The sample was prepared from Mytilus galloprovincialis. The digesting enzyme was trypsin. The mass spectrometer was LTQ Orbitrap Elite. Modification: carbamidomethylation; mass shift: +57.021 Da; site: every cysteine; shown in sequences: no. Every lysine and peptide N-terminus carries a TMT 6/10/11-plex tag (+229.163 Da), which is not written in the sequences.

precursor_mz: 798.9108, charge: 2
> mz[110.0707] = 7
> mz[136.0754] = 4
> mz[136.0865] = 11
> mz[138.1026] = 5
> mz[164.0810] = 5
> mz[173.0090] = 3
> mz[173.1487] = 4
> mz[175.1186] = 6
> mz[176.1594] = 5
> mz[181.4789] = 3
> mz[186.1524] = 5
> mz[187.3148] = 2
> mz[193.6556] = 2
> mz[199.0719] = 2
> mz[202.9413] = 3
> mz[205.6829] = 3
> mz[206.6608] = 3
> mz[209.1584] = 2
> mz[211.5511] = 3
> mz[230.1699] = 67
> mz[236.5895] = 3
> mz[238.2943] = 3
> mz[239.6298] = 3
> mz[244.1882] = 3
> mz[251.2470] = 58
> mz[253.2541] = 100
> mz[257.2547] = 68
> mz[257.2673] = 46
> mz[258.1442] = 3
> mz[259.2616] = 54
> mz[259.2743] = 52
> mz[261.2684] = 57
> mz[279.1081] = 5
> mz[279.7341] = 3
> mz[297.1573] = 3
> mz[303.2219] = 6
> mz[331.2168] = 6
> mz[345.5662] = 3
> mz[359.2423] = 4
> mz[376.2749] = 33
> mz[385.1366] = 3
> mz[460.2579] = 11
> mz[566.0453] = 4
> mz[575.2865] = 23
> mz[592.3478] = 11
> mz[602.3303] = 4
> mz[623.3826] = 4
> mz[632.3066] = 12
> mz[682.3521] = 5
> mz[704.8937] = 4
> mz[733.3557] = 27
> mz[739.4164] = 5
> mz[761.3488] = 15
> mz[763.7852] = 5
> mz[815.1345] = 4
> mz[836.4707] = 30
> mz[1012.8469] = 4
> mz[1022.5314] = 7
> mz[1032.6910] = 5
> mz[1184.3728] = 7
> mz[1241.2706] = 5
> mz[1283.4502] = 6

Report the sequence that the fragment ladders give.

Neutral precursor mass: 1595.807 Da, from m/z 798.9108 at charge 2+.

y ladder, starting at 19.018 for water plus a proton, read from the C-terminus:
y1 376.2749: +357.2571 = K(+229.16)
y3 592.3478: +216.0729 = possibly D + T, or E + S (order not shown)
y4 739.4164: +147.0686 = F
y5 836.4707: +97.0543 = P
y? 1022.5314: +186.0607 = possibly W, or A + D, or E + G (order not shown)
Final y -> MH+: 574.28 = an unassigned stretch

In the b series, reading runs from the N-terminus and begins at a proton (1.007):
b1 331.2168: +330.2095 = T with the terminal +229.16
b2 460.2579: +129.0411 = E
b3 575.2865: +115.0286 = D
b4 632.3066: +57.0201 = G
b5 761.3488: +129.0422 = E

Sequence with mass gaps: TEDGEPF[216.0729 Da]K.

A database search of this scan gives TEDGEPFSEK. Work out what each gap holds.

216.0729 = SE (calculated 216.075)
The whole peptide comes to 1595.808 Da, against 1595.807 measured.

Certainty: 0.99
Peaks accounted for: {"230.1699": "tag ion", "303.2219": "a1", "331.2168": "b1", "376.2749": "y1", "460.2579": "b2", "575.2865": "b3", "592.3478": "y3", "632.3066": "b4", "733.3557": "a5", "739.4164": "y4", "761.3488": "b5", "836.4707": "y5", "1022.5314": "y7"}